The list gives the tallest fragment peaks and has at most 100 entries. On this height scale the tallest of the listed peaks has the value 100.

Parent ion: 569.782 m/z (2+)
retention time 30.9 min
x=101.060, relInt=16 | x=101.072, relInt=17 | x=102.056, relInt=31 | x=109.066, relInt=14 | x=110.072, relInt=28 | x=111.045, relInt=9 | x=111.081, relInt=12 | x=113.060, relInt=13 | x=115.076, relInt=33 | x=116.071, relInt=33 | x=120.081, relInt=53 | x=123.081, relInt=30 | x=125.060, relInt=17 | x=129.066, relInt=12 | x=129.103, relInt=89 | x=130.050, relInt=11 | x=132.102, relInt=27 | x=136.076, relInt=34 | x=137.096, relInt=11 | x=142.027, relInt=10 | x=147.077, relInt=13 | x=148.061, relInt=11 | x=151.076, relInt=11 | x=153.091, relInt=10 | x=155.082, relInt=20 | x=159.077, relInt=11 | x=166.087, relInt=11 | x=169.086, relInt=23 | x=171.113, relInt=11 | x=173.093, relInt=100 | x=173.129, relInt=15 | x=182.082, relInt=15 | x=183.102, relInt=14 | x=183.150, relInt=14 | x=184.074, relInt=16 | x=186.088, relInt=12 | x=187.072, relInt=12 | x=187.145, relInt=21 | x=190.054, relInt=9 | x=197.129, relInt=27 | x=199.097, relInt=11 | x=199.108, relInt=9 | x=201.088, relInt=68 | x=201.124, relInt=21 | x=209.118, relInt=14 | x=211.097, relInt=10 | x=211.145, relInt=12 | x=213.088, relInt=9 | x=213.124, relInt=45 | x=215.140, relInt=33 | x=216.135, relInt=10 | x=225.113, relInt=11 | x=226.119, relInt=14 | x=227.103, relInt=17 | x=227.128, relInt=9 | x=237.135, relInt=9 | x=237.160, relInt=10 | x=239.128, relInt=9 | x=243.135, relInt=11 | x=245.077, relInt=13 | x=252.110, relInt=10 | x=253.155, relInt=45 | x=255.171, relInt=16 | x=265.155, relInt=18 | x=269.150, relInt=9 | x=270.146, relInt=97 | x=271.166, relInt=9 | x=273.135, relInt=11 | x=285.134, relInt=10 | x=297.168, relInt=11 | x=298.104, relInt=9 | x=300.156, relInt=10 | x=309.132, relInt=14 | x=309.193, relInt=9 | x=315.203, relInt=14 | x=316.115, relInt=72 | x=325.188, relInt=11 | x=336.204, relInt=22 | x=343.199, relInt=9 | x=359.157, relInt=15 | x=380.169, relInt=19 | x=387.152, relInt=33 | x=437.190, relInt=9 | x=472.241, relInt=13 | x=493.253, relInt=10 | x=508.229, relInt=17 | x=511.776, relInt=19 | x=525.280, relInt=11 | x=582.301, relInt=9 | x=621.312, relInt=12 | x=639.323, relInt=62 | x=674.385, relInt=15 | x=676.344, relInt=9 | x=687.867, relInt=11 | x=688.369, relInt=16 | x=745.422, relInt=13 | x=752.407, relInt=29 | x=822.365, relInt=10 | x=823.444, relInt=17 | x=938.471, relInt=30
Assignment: AEDALGGHQGAL
Estimated probability: 99%
Mods: none; Elemental formula: C47H75N15O18; Calculated mass: 1137.5415 Da; Share of listed intensity explained: 30%; Backbone bonds with an ion: 7 of 11; Protein match: Corticoliberin (Crh, Q8CIT0); Residues: 128-139; Residues whose order the peaks leave open: A1-E2, H8-A11
Annotation: 101.072 is Imm-Q, 102.056 is Imm-E, 110.072 is Imm-H, 132.102 is y1, 173.093 is a2, 201.088 is b2, 252.110 is int GGH, 298.104 is b3-H2O, 300.156 is int DAL, 316.115 is b3, 359.157 is a4, 380.169 is int GGHQ, 387.152 is b4, 525.280 is y5, 582.301 is y6, 639.323 is y7, 752.407 is y8, 823.444 is y9, 938.471 is y10

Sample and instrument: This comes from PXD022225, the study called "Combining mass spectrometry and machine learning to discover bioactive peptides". Taxon: Mus musculus. Recorded for this sample: material: brain; strain: C57BL/KS; genotype: Lepr db/+; health: lean control; time: age 15 weeks. There was no protease digestion in this experiment. Fragmentation was carried out by HCD.